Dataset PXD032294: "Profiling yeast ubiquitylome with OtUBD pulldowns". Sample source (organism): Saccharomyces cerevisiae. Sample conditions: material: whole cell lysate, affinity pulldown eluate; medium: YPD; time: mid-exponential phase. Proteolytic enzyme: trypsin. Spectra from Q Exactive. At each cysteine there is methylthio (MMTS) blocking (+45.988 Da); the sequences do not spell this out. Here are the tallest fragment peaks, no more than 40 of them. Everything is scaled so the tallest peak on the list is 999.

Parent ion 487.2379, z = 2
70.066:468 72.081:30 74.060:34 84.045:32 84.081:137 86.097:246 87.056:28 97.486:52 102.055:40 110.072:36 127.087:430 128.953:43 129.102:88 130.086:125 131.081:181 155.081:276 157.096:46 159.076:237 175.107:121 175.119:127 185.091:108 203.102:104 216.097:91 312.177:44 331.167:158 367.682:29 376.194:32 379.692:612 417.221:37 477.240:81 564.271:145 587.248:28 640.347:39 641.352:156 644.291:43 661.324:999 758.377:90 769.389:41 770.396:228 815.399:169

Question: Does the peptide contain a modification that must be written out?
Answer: No, nothing to report.

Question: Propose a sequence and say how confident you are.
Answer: SAGPPSTSNR
Assignment confidence: confident

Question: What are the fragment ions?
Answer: 661.324 (y6), 379.692 (y7^2+), 70.066 (immonium P), 127.087 (GP-CO internal), 155.081 (GP internal), 159.076 (b2), 131.081 (a2), 815.399 (y8), 331.167 (y6^2+), 564.271 (y5), 175.119 (y1), 185.091 (PS internal), 216.097 (b3), 758.377 (y7), 477.240 (y4), 157.096 (PS-CO internal), 74.060 (immonium T), 376.194 (y3), 87.056 (immonium N)

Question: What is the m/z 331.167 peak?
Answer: The peak at m/z 331.167 is assigned to y6^2+, which represents the last 6 residues (PSTSNR), charge 2+.

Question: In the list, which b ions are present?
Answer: b2 and b3.